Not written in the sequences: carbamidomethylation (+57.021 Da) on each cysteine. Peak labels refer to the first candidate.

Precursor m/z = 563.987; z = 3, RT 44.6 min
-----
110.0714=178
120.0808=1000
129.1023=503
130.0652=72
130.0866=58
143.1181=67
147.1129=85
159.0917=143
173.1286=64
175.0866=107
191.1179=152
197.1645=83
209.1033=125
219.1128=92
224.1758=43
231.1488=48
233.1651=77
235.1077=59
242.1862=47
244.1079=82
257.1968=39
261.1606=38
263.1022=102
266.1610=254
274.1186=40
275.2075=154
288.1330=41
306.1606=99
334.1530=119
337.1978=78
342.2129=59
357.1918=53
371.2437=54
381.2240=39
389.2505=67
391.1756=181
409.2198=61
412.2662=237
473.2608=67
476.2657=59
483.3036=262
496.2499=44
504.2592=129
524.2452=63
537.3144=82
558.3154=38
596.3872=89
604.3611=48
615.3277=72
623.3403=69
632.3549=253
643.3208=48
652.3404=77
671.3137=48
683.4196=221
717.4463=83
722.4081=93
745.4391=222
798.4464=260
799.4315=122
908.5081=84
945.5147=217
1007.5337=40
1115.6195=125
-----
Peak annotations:
* 147.1129 = y1 +K
* 275.2075 = y2 +K
* 412.2662 = y3 +H
* 483.3036 = y4 +A
* 596.3872 = y5 +L
* 683.4196 = y6 +S
* 342.2129 = y6++
* 798.4464 = y7 +D
* 945.5147 = y8 +F
* 473.2608 = y8++
* 1115.6195 = y10 +GI
* 558.3154 = y10++
* 242.1862 = b2 +KL
* 389.2505 = b3 +F
* 632.3549 = b5 +WG
* 745.4391 = b6 +I
* 1007.5337 = b8 +FD
* 129.1023 = y1-H2O
* 130.0866 = y1-NH3
* 257.1968 = y2-H2O
* 224.1758 = b2-H2O
* 371.2437 = b3-H2O
* 615.3277 = b5-NH3
* 604.3611 = a5
* 717.4463 = a6
* 209.1033 = int. AH
* 233.1651 = int. LF-CO
* 235.1077 = int. FD-CO
* 244.1079 = int. WG
* 261.1606 = int. LF
* 263.1022 = int. FD
* 266.1610 = int. HK
* 306.1606 = int. FW-CO
* 334.1530 = int. FW
* 337.1978 = int. AHK
* 357.1918 = int. WGI
* 391.1756 = int. FWG
* 409.2198 = int. SLAH
* 504.2592 = int. LFWG
* 110.0714 = H immonium
* 120.0808 = F immonium
* 159.0917 = W immonium
Interpretation: KLFWGIFDSLAHKK 0.99
Mods: none | Chemical formula: C83H124N20O18 | Theoretical neutral mass: 1688.9402 Da | Explained intensity: 79% | Precursor neutral mass: 1688.939 Da

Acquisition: The technique used to fragment the peptides was HCD. Origin: chemical peptide synthesis.